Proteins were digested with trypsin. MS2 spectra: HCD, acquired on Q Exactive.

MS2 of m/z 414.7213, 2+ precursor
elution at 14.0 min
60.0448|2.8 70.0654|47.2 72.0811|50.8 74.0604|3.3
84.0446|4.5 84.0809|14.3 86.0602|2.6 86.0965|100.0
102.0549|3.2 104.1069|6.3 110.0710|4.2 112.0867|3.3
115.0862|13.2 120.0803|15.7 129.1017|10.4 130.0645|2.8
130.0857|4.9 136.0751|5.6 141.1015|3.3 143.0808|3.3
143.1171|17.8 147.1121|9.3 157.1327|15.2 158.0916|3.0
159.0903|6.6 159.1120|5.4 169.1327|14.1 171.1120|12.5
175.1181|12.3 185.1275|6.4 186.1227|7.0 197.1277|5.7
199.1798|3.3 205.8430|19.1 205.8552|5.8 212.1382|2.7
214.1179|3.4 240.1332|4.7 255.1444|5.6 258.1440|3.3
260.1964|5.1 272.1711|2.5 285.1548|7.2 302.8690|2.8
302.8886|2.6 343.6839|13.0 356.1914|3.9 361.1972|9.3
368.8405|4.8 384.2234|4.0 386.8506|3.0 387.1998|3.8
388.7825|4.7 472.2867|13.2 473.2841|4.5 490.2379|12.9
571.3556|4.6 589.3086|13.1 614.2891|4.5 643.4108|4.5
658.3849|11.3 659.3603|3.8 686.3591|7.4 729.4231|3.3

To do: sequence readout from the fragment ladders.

The precursor appears at m/z 414.7213 with charge 2+; its neutral mass is 827.428 Da.

Reading from the C-terminal end, the y series starts at water plus a proton (19.018):
y1 175.1181: +156.1003 = R
y2 361.1972: +186.0791 = W
y3 490.2379: +129.0407 = E
y4 589.3086: +99.0707 = V
y5 686.3591: +97.0505 = P
The gap from the last y ion to the whole peptide (MH+) is 142.08, which corresponds to a gap consistent with A + A

b series, read from the N-terminus, starting from a proton (1.007):
b2 143.0808: +142.0735 = a gap consistent with A + A
b3 240.1332: +97.0524 = P

Together the steps give [gap 142.0735]PVEWR, with each open stretch written as its mass.

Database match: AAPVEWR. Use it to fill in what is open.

142.0735 = AA (calculated 142.074)
Peptide mass: 827.429 Da (calculated).

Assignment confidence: almost certain
Peak annotations: imm(P) = 70.0654 | imm(V) = 72.0811 | imm(E-18) = 84.0446 | imm(E) = 102.0549 | imm(R-17) = 112.0867 | a2 = 115.0862 | b2 = 143.0808 | y1-17 = 158.0916 | imm(W) = 159.0903 | y1 = 175.1181 | a3 = 212.1382 | b3 = 240.1332 | y5^2 = 343.6839 | y2 = 361.1972 | y3 = 490.2379 | y4 = 589.3086 | y5 = 686.3591